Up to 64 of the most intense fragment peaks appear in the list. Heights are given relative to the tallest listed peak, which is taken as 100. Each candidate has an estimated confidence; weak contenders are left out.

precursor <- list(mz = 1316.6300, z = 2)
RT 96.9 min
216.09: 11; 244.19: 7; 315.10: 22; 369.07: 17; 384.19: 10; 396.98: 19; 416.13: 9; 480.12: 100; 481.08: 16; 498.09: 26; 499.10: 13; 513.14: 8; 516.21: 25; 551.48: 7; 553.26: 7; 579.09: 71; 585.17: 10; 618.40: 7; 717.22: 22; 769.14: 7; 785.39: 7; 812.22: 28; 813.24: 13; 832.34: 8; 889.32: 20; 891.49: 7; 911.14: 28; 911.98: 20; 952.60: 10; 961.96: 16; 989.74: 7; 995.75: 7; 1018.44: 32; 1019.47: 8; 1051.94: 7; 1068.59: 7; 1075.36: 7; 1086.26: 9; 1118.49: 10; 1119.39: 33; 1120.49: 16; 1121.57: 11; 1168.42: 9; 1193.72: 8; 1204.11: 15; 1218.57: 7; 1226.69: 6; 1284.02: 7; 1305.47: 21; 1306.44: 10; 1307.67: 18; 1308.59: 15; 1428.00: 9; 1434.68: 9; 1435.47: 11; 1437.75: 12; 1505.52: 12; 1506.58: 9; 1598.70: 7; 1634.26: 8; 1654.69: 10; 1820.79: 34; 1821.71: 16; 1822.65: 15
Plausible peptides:
1. [Gln->pyro-Glu]-QDAVTVNTPAFAESVTEGDVRWEK, high
Order not fixed by the main ion series: Q1-A3, V6-T8, P9-F11, R21-K24
Peaks accounted for:
y_4 618.40
y_5 717.22
y_6 832.34
y_7 889.32
y_8 1018.44
y_9 1119.39
y_10 1218.57
y_11 1305.47
y_12 1434.68
y_13 1505.52
y_16 1820.79
y_16++ 911.14
y_20++ 1118.49
y_21++ 1168.42
b_4 396.98
b_5 498.09
b_8 812.22
b_5-H2O 480.12
b_6-H2O 579.09
a_4 369.07
precursor-H2O++ 1307.67
b_8 M+1 813.24
y_8 M+1 1019.47
y_9 M+1 1120.49
y_11 M+1 1306.44
y_13 M+1 1506.58
y_16 M+1 1821.71

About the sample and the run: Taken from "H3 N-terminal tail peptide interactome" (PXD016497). The analysed material came from Xenopus laevis. Recorded for this sample: material: egg extract; extract: biotinylated H3.3 N-terminal tail peptide pull-down, streptavidin beads. Proteolysis was carried out with trypsin. Tandem mass spectra were obtained on Orbitrap Fusion by means of HCD fragmentation. Fragment tolerance: 0.5 m/z.